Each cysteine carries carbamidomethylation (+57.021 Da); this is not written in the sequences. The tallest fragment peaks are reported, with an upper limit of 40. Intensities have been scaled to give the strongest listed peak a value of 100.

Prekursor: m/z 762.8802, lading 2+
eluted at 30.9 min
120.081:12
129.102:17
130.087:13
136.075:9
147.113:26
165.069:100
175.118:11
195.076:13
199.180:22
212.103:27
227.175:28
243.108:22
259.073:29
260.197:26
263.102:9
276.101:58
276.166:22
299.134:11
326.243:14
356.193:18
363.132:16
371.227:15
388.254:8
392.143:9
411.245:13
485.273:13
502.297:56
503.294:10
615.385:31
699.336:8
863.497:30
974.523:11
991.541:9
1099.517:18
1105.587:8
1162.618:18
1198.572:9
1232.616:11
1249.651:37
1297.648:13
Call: M[Oxidation]QSGNQTFINQLK
Assignment confidence: 99%
PTMs: oxidation on M1 | Mass error: +3.7 ppm | Bonds covered: 8 of 12 | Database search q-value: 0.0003 | Measured neutral mass: 1523.746 Da | Residues whose order the peaks leave open: M1-Q2, G4-Q6, T7-F8
Marked peaks: imm. F at 120.081, y(1)-H2O at 129.102, y(1)-NH3 at 130.087, y(1) at 147.113, b(2)-CH4SO at 212.103, int. NQ at 243.108, b(2)-NH3 at 259.073, y(2) at 260.197, b(2) at 276.101, b(3)-CH4SO at 299.134, int. INQ at 356.193, b(3) at 363.132, y(3)-NH3 at 371.227, y(3) at 388.254, y(4)-NH3 at 485.273, y(4) at 502.297, y(5) at 615.385, y(7) at 863.497, y(8)-NH3 at 974.523, y(10) at 1162.618, y(11)-NH3 at 1232.616, y(11) at 1249.651

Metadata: Cleavage enzyme: trypsin. Acquired on Q Exactive with HCD.